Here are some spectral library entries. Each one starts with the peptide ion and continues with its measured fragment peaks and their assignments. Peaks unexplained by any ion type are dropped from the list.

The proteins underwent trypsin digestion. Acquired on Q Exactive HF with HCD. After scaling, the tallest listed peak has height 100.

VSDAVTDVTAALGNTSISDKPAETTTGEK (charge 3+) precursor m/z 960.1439
159.113,7 (a2+); 187.108,8 (b2+); 201.123,4 (internal-VT);
244.129,4 (internal-DK); 274.103,25 (internal-SDA); 284.124,13 (b3-H2O+);
286.140,9 (internal-DAV); 302.134,26 (b3+); 316.151,5 (y3-NH3+);
333.177,6 (y3+); 345.177,22 (a4+); 355.161,5 (b4-H2O+);
373.171,89 (b4+); 387.188,5 (internal-DAVT); 426.235,5 (internal-KPAE);
434.225,5 (y4+); 444.245,20 (a5+); 454.231,8 (b5-H2O+);
472.240,34 (b5+); 535.273,5 (y5+); 555.277,10 (b6-H2O+);
573.289,6 (b6+); 636.319,8 (y6+); 670.305,10 (b7-H2O+);
688.316,19 (b7+); 769.374,5 (b8-H2O+); 787.382,7 (b8+);
839.908,5 (y16++); 868.420,33 (y17++); 870.417,5 (b9-H2O+);
924.964,23 (y18++); 933.451,33 (y9+); 996.001,30 (y20++);
1038.017,7 (y21-NH3++); 1046.524,74 (y21++); 1061.545,17 (y10+);
1096.055,21 (y22++); 1144.565,4 (y23-H2O++); 1153.572,28 (y23++);
1176.570,5 (y11+); 1195.089,7 (y24-H2O++); 1195.585,12 (y24-NH3++);
1204.095,100 (y24++); 1253.635,20 (y25++); 1263.604,19 (y12+);
1289.147,6 (y26++); 1346.655,6 (y27++); 1376.687,7 (y13+);
1390.175,5 (y28++); 1463.719,10 (y14+); 1564.761,5 (y15+);
1678.818,5 (y16+); 1735.835,12 (y17+); 1848.925,4 (y18+)
Probability: 99%

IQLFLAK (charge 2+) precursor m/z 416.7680
200.139,5 (y2-H2O+); 214.155,9 (a2+); 218.150,43 (y2+);
225.123,23 (b2-NH3+); 233.165,14 (internal-LF-CO); 242.150,56 (b2+);
261.160,30 (internal-LF); 331.234,30 (y3+); 332.197,8 (internal-FLA);
374.244,14 (internal-LFL); 389.218,17 (internal-QLF); 445.282,6 (internal-LFLA);
478.303,29 (y4+); 485.276,9 (b4-NH3+); 502.303,5 (b4+);
591.387,100 (y5+); 702.418,59 (y6-NH3+); 719.444,63 (y6+)
Probability: 98%

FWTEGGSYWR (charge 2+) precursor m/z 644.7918
159.092,12 (W immonium); 175.119,7 (y1+); 203.103,2 (internal-TE-CO);
213.087,2 (internal-TE-H2O); 231.097,3 (internal-TE); 270.124,1 (internal-WT-H2O);
288.134,2 (internal-WT); 306.160,35 (a2+); 334.155,27 (b2+);
344.172,1 (y2-NH3+); 361.199,3 (y2+); 417.191,2 (b3-H2O+);
435.204,3 (b3+); 469.212,6 (y8-H2O++); 524.261,3 (y3+);
546.238,1 (b4-H2O+); 562.252,2 (y9-H2O++); 571.258,1 (y9++);
571.760,1 (y9++ isotope); 611.295,3 (y4+); 668.314,9 (y5+);
707.320,1 (y6-H2O+); 708.317,1 (y6-NH3+); 725.337,36 (y6+);
836.371,2 (y7-H2O+); 854.380,28 (y7+); 937.418,4 (y8-H2O+);
938.405,2 (y8-NH3+); 955.427,100 (y8+); 1141.506,8 (y9+)
Probability: 99%

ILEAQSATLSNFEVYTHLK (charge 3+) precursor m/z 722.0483
183.077,8 (internal-EA-H2O); 187.144,9 (internal-TL-CO); 199.181,100 (a2+);
200.103,9 (internal-AQ); 201.087,4 (internal-EA); 215.139,9 (internal-TL);
216.098,4 (internal-QS); 227.175,60 (b2+); 242.114,4 (internal-SAT-H2O);
243.134,16 (internal-LE); 251.150,4 (internal-HL); 260.124,6 (internal-SAT);
260.197,10 (y2+); 287.135,6 (internal-AQS); 311.135,13 (internal-EAQ-H2O);
314.171,8 (internal-LEA); 329.146,9 (internal-EAQ); 356.218,17 (b3+);
397.256,14 (y3+); 427.255,5 (b4+); 442.230,7 (internal-LEAQ);
498.304,18 (y4+); 619.316,4 (y10++); 661.367,35 (y5+);
726.381,6 (y12++); 760.436,27 (y6+); 761.898,5 (y13++);
796.419,9 (b8-H2O+); 805.415,9 (y14++); 860.441,6 (y15-H2O++);
860.936,11 (y15-NH3++); 869.446,5 (y15++); 889.478,29 (y7+);
896.457,4 (y16-NH3++); 904.964,8 (y16++); 905.466,10 (y16++ isotope);
960.483,4 (y17-H2O++); 960.979,7 (y17-NH3++); 969.484,9 (y17++);
1036.546,21 (y8+); 1150.589,21 (y9+); 1220.600,6 (y10-NH3+);
1237.621,51 (y10+); 1350.706,18 (y11+); 1434.729,4 (y12-NH3+);
1451.753,21 (y12+); 1522.794,7 (y13+); 1609.821,10 (y14+)
Probability: 99%